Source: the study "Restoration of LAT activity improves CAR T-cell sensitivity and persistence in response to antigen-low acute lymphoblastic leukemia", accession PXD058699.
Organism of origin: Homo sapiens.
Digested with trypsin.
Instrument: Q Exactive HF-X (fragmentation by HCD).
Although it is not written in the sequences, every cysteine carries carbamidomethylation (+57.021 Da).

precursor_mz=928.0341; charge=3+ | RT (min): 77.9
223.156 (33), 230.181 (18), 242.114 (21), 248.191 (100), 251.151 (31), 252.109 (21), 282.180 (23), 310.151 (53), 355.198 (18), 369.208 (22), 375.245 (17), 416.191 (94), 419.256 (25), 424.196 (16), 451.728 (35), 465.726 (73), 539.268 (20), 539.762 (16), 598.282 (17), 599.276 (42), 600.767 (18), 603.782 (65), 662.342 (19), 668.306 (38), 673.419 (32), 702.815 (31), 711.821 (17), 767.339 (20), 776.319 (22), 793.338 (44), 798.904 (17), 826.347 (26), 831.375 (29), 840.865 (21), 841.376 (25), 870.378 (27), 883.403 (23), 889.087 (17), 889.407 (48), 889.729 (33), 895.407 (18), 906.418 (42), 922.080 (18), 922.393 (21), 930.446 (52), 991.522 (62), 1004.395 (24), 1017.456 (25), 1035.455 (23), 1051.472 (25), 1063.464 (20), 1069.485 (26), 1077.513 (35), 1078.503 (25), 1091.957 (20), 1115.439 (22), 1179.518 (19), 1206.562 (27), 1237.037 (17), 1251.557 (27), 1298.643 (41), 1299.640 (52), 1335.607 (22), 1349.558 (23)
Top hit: HIVNHDDVFEESEELS[Phospho]S[Phospho]DEEMK[Label:2H(4)] (90%)
PTMs: phosphorylation on S16, phosphorylation on S17 and a SILAC label on K22; Bond coverage: 9 of 21; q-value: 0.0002; Protein: Erbin (ERBIN, Q96RT1); Position in protein: 587-608; Protein's organism: Homo sapiens; Order not fixed by the main ion series: H1-I2, V3-D7, L15-E20, M21-K22
Annotation: [(223.156, "a2"), (251.151, "b2"), (282.180, "y2"), (416.191, "b7++"), (465.726, "b8++"), (539.268, "b9++"), (603.782, "b10++"), (668.306, "b11++"), (702.815, "b12-H2O++"), (711.821, "b12++"), (767.339, "b13-H2O++"), (831.375, "b7"), (840.865, "b14++"), (930.446, "b8"), (1004.395, "y8-H3PO4"), (1077.513, "b9"), (1206.562, "b10"), (1335.607, "b11")]